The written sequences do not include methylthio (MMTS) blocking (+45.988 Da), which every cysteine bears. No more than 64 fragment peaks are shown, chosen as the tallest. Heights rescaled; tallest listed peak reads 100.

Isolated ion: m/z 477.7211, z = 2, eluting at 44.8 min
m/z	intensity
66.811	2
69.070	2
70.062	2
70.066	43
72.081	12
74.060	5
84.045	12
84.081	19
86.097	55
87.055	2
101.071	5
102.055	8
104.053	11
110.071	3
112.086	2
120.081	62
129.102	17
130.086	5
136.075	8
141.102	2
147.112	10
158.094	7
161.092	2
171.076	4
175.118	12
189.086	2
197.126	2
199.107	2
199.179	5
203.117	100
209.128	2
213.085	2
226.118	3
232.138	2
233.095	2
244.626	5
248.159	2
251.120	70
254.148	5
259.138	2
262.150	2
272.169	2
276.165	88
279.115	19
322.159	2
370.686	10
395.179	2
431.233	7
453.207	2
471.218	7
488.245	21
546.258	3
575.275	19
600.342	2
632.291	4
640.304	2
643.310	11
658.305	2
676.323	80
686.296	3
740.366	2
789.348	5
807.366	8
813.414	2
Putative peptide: FMTSPDTR
Confidence in the match: confident
PTMs: none | Calculated monoisotopic mass: 953.4277 Da | Backbone bonds with an ion: 6 of 7 | Order not fixed by the main ion series: P5-D6
Fragment assignments:
70.066 → Imm-P
74.060 → Imm-T
104.053 → Imm-M
112.086 → Imm-R-NH3
120.081 → Imm-F
158.094 → y1-NH3
161.092 → TS-CO internal
171.076 → TS-H2O internal
175.118 → y1
189.086 → TS internal
213.085 → PD internal
233.095 → MT internal
244.626 → y4++
251.120 → a2
259.138 → y2-NH3
276.165 → y2
279.115 → b2
395.179 → y7-H2O++
471.218 → y4-NH3
488.245 → y4
575.275 → y5
676.323 → y6
789.348 → y7-H2O
807.366 → y7

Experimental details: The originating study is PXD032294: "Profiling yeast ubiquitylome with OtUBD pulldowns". Species: Saccharomyces cerevisiae. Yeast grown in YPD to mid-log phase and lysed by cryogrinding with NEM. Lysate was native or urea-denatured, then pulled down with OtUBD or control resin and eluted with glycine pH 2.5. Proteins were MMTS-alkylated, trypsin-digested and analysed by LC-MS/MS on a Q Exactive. The sample: material: whole cell lysate, affinity pulldown eluate; medium: YPD; time: mid-exponential phase. Protease for the digest: trypsin. The instrument in this experiment was Q Exactive.